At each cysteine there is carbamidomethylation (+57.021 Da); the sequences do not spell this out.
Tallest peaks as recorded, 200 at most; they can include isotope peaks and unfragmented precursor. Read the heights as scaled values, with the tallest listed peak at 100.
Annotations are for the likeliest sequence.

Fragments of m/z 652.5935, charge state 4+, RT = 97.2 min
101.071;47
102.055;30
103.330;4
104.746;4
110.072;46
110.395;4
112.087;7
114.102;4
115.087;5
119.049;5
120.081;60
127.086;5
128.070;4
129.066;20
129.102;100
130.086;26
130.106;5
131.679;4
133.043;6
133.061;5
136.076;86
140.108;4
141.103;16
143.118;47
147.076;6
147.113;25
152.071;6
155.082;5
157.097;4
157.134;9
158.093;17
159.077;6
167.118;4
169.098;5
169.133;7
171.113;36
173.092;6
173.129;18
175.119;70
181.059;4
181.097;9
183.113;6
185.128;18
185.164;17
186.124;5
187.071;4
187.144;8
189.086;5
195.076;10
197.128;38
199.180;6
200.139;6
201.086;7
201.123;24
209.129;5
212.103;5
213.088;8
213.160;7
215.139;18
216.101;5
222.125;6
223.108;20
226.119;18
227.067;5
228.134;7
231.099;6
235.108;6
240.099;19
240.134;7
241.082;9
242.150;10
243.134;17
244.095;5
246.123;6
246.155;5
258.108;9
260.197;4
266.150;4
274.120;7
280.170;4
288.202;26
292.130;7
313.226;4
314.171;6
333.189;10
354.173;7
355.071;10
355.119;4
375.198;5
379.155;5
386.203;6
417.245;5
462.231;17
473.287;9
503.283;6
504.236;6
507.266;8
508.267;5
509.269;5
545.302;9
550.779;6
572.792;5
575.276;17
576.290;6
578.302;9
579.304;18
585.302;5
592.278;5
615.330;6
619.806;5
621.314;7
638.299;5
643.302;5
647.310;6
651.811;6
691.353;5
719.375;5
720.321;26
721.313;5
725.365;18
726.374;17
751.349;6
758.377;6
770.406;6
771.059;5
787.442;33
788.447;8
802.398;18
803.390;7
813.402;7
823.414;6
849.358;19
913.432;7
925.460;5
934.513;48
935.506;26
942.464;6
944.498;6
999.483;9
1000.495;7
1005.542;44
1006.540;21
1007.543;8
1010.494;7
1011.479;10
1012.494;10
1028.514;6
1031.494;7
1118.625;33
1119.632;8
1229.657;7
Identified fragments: 175.119 y1 +R; 288.202 y2 +L; 417.245 y3 +E; 209.129 y3^2+; 545.302 y4 +Q; 787.442 y6 +NK; 934.513 y7 +F; 1005.542 y8 +A; 503.283 y8^2+; 1118.625 y9 +L; 770.406 y19^3+; 171.113 b2 +VA; 158.093 y1-NH3; 1229.657 y10-NH3; 615.330 y10-NH3^2+; 143.118 a2; 386.203 int. KQE; 101.071 immonium Q; 102.055 immonium E; 112.087 immonium R-NH3; 120.081 immonium F; 136.076 immonium Y; 788.447 y6 13C; 1006.540 y8 13C; 1007.543 y8 13C2; 1119.632 y9 13C
Leading candidate: VAQGIREEEVSYQLAFNKQELR
Conf.: 0.90
Chemical formula: C114H183N33O37; Monoisotopic mass: 2606.3453 Da; Precursor mass error: -0.1 ppm; Intensity explained: 36%; Bonds covered: 10 of 21; Protein match: Exocyst complex component 1 (EXOC1, Q9NV70); Protein's organism: Homo sapiens; Residues whose order the peaks leave open: V1-A2, G4-Q13, N17-K18

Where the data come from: The sample is from Homo sapiens. Conditions of this sample: strain: HUVEC (primary human umbilical vein endothelial cells); material: endothelial cells; treatment: interleukin 1-beta; extract: nuclear protein fraction; method: label-free DDA, Q Exactive. Proteolytic enzyme: trypsin. Spectra were acquired by HCD fragmentation.